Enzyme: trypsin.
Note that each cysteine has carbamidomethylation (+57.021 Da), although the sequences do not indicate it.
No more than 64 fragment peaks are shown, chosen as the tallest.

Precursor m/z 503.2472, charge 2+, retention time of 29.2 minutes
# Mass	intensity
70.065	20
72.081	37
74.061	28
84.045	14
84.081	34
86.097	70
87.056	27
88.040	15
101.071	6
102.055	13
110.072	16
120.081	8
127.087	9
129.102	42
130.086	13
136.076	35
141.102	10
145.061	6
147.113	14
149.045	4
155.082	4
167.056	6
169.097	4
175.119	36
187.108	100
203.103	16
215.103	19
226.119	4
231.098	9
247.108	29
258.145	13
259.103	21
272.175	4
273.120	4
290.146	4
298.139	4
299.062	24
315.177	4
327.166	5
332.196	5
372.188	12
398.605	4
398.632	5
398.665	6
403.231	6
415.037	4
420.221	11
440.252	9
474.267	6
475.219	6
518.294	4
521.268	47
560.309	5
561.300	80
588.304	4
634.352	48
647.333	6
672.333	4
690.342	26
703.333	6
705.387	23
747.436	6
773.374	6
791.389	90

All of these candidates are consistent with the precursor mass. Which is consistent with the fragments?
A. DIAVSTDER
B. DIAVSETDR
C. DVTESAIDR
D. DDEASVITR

The answer is C. Matched b and y ions: 1 for A, 2 for B, 8 for C and 1 for D.

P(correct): 99%
Fragment matches: immonium V = 72.081, immonium T = 74.061, immonium E-H2O = 84.045, immonium L/I = 86.097, a1 = 88.040, immonium E = 102.055, y1 = 175.119, a2 = 187.108, int TE-CO = 203.103, b2 = 215.103, int TE = 231.098, y2-NH3 = 273.120, y2 = 290.146, b3-H2O = 298.139, y3 = 403.231, y4 = 474.267, y5 = 561.300, y6-H2O = 672.333, y6 = 690.342, y7-H2O = 773.374, y7 = 791.389
Probably co-isolated: SGNLLTSGTR (2+), giving b2 = 145.061, b3 = 259.103, b4 = 372.188, y4 = 420.221, y5 = 521.268, y6 = 634.352, y7 = 747.436